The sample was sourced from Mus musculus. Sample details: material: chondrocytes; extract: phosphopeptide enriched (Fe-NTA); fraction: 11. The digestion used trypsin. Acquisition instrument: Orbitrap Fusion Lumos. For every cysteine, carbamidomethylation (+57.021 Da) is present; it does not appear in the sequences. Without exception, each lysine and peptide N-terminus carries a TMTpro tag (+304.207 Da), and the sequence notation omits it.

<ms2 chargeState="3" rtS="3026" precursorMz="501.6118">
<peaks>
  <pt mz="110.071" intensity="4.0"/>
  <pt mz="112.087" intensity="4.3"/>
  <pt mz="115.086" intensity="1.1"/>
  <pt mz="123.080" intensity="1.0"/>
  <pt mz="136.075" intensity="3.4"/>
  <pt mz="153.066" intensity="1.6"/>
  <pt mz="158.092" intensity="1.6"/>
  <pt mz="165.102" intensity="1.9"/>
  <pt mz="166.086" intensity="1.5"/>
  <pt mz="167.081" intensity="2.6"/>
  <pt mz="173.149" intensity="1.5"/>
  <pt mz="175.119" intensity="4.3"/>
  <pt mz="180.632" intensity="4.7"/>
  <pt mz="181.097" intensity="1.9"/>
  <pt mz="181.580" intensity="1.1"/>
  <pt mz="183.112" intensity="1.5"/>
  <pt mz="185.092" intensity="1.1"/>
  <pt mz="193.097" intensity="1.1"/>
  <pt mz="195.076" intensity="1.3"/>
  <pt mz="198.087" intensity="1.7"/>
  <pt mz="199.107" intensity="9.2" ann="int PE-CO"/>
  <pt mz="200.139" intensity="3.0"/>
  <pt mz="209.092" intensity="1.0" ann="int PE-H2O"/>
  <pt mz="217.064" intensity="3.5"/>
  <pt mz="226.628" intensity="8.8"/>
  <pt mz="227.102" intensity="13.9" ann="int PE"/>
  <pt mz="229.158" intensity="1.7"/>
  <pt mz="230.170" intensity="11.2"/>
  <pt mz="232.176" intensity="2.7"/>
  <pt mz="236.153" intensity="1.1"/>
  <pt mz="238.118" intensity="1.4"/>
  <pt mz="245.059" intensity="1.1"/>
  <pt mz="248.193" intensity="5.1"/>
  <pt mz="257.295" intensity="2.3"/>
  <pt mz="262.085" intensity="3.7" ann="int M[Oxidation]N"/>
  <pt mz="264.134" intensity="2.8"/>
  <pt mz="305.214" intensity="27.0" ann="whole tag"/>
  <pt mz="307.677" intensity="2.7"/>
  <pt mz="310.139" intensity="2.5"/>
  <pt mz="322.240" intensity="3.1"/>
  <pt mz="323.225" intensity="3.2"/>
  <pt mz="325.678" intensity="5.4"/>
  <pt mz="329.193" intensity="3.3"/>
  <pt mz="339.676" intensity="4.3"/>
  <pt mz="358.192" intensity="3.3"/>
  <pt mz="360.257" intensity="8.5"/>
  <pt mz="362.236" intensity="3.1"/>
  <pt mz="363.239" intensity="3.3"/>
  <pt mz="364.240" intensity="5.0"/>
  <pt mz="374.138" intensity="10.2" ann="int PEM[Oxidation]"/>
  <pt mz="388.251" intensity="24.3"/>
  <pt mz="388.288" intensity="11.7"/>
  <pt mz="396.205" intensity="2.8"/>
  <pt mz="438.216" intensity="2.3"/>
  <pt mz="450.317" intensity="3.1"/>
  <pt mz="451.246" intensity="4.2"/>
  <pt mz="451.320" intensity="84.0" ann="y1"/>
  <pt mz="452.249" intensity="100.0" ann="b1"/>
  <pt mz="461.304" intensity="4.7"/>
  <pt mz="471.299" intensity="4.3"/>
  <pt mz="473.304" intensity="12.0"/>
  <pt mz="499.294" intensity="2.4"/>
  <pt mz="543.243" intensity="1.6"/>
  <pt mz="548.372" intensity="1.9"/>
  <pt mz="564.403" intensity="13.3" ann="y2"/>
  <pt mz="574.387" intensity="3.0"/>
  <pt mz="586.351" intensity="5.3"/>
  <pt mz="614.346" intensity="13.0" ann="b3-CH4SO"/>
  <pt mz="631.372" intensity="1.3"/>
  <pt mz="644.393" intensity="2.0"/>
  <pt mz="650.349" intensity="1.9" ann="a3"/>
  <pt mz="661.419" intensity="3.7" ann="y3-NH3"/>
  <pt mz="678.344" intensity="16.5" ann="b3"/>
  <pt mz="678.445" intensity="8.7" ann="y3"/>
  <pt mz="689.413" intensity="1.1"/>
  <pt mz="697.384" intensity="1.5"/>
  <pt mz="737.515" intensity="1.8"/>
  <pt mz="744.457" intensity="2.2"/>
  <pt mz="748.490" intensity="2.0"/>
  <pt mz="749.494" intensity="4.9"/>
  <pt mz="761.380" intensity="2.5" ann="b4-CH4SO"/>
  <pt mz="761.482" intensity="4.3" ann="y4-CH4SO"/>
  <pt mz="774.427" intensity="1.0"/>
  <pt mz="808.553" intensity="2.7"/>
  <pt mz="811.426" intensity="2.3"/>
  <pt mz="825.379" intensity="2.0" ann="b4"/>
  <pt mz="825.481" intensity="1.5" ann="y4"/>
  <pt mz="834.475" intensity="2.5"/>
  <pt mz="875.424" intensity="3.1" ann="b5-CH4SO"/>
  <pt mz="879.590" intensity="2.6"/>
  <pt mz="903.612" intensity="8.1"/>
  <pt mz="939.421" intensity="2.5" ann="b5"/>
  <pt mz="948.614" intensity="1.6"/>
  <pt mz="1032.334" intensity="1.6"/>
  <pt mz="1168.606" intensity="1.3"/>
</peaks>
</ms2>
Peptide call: M[Oxidation]PEM[Oxidation]NIK
Confidence in the match: 99%
Mods: oxidation on M1 and oxidation on M4 | Molecular formula: C52[13C]14H113N11[15N]4O19S2 | Mass error: +0.4 ppm | Bond coverage: 5 of 6